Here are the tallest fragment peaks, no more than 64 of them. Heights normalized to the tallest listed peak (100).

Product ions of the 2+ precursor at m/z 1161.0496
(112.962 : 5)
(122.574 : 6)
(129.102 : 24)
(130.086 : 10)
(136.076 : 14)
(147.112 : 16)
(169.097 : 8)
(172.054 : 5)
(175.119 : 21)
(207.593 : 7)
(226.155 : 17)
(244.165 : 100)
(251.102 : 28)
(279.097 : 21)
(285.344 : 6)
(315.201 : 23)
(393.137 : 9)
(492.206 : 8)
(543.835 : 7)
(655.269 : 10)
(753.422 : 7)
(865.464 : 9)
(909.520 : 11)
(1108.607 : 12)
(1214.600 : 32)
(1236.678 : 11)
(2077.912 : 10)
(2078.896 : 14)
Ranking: {"DYVGGYDEWQAQRPAQAAAPK": "confident, 99%"}
Modifications: none
Formula: C103H149N29O33
Backbone bonds with an ion: 10 of 20
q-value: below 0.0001
Protein: ATP-binding protein Uup (uup, A0ABR4RAA0)
Location: 485-505
Taxon: Bordetella bronchiseptica
Neutral mass: 2320.085 Da
Marked peaks:
147.112	y1
244.165	y2
315.201	y3
753.422	y8
909.520	y9
1108.607	y11
1236.678	y12
279.097	b2
492.206	b5
655.269	b6
2077.912	b19
129.102	y1-18
130.086	y1-17
226.155	y2-18
251.102	a2
169.097	int(PA)
393.137	int(GGYD)
136.076	immonium Y

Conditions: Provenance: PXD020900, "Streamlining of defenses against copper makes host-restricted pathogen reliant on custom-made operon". Organism of origin: Bordetella bronchiseptica. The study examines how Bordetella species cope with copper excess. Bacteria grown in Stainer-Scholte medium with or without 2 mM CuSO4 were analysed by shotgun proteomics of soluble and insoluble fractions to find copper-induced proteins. Conditions of this sample: material: cells; medium: Stainer-Scholte medium. Protease: trypsin. MS/MS acquired on Q Exactive.